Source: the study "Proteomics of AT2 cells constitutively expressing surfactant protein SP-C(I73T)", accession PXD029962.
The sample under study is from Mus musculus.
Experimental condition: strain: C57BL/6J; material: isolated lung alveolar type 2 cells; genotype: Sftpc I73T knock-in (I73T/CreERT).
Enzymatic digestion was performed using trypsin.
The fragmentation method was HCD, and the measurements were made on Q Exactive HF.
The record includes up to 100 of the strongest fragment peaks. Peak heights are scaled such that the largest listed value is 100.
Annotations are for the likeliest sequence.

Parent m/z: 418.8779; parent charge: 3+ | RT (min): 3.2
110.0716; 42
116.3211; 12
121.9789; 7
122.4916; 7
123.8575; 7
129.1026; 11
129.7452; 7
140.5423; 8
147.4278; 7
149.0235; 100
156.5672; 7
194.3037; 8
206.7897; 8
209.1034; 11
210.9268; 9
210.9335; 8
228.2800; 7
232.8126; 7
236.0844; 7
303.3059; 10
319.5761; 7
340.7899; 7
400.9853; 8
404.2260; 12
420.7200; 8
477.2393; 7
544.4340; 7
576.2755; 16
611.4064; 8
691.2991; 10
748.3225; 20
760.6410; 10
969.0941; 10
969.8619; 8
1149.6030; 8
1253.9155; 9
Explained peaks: 404.2260 = y3 +TQR; 576.2755 = y5 +GD; 691.2991 = y6 +D; 748.3225 = y7 +G; 110.0716 = imm(H)
Best hit: KAVAHGDGDTQR, probable
Modifications: none
Chemical formula: C50H83N19O19
Bond coverage: 4 of 11
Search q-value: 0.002
Protein: Fatty acid synthase (Fasn, P19096)
Position in protein: 2108-2119
Taxon: Mus musculus
Measured neutral mass: 1253.612 Da